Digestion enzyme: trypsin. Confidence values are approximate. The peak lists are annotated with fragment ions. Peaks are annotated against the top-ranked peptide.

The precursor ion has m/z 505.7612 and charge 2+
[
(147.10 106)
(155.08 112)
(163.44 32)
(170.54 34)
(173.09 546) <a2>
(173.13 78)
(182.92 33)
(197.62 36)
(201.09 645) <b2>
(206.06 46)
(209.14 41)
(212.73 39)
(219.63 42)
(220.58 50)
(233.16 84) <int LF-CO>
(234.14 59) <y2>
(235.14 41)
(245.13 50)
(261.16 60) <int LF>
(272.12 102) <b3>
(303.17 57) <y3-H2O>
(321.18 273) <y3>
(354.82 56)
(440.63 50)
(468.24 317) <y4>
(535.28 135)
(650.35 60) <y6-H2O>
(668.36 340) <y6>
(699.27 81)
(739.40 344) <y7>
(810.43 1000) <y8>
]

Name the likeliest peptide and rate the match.
AEAASLFSSK [very high, 99%]